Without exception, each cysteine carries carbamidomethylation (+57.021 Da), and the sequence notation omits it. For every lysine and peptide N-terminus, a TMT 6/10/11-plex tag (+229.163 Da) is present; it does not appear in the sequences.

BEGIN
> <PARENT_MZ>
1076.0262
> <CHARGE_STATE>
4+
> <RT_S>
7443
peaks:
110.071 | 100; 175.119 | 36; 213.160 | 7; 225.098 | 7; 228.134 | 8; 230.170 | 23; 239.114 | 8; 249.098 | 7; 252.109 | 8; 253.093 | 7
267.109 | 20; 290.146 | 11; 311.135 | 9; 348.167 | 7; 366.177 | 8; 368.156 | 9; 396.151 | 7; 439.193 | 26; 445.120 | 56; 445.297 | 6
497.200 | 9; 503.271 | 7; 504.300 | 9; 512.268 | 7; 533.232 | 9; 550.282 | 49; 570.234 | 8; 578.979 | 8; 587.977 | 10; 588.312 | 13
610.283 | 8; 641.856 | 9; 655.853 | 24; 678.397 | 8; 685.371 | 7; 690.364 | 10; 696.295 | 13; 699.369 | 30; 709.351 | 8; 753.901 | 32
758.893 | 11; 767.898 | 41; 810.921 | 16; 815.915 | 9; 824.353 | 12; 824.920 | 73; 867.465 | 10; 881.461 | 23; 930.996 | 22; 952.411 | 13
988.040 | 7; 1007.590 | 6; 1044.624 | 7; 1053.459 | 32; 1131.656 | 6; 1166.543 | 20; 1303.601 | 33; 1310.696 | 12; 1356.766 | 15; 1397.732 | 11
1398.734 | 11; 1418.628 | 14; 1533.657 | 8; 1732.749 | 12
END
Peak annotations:
175.119 y1 +R
290.146 y2 +D
533.232 y4 +NE
696.295 y5 +Y
824.353 y6 +Q
952.411 y7 +Q
1053.459 y8 +T
1166.543 y9 +L
1303.601 y10 +H
1418.628 y11 +D
1533.657 y12 +D
1732.749 y14 +AQ
1007.590 b4
504.300 b4²⁺
1310.696 b7 +SSE
655.853 b7²⁺
1397.732 b8 +S
699.369 b8²⁺
767.898 b9²⁺ +H
512.268 b9³⁺
824.920 b10²⁺ +N
550.282 b10³⁺
881.461 b11²⁺ +I
587.977 b11³⁺
930.996 b12²⁺ +V
690.364 b8-H2O²⁺
758.893 b9-H2O²⁺
815.915 b10-H2O²⁺
213.160 internal IV
225.098 internal SH
228.134 internal NI
239.114 internal EH-CO
249.098 internal EH-H2O
252.109 internal HN
253.093 internal DH
267.109 internal EH
348.167 internal HEV-H2O
366.177 internal HEV
368.156 internal TEH
396.151 internal EHE
497.200 internal TEHE
110.071 Imm-H
230.170 tag ion
588.312 b11³⁺ 13C
1398.734 b8 13C
Possible sequences:
1. YKQESSESHNIVITEHEVAQDDHLTQQYNEDR, near certain
Modifications: only the fixed ones | Theoretical neutral mass: 4300.0674 Da | Taxon: Homo sapiens | Precursor neutral mass: 4300.076 Da | Order not fixed by the main ion series: Y1-E4, S5-E7, I13-V18, A19-Q20, N29-E30

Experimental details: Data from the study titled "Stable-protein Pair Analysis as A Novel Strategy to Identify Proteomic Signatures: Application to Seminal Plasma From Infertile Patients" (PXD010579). Species of origin: Homo sapiens. Conditions of this sample: material: seminal plasma. The digestion used trypsin. The fragmentation method was HCD, and the measurements were made on LTQ Orbitrap Velos.